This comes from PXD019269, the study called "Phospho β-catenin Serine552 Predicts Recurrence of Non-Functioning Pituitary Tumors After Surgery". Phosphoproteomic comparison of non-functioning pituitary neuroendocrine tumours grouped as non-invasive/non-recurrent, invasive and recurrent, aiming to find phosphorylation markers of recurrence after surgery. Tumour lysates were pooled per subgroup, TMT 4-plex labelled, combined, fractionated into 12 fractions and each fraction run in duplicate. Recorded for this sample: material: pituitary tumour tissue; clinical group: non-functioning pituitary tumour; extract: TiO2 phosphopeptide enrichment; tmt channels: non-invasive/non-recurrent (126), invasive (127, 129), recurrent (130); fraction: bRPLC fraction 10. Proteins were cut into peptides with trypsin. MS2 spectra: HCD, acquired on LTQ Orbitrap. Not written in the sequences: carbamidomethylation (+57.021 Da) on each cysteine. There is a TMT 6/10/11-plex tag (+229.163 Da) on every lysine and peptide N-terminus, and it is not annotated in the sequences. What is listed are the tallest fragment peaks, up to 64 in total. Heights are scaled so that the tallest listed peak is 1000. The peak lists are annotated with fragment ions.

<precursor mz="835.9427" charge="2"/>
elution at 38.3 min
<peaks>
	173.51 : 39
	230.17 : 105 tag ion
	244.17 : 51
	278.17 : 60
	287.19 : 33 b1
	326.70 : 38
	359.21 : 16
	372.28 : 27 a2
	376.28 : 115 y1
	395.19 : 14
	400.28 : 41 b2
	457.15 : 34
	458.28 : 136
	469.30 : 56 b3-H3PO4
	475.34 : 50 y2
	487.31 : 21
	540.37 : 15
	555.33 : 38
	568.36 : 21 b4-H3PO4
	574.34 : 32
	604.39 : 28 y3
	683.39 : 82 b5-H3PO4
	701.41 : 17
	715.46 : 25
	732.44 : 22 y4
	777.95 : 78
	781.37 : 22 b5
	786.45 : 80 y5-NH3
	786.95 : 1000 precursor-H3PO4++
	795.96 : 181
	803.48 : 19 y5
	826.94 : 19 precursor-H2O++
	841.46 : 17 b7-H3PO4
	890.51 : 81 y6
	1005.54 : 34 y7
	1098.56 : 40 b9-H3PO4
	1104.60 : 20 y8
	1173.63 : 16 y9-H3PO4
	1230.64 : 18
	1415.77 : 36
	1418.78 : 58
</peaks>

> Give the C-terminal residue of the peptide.
K, lysine.

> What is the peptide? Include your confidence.
GLS(+79.97)VDSAQEVK 0.99

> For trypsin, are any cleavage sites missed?
No missed sites.

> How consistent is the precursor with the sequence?
The m/z should be 835.9420 in theory, so the error is +0.9 ppm.

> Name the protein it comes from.
Transformation/transcription domain-associated protein (TRRAP, Q9Y4A5), residues 2049 to 2059.

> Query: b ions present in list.
b1, b2 and b5.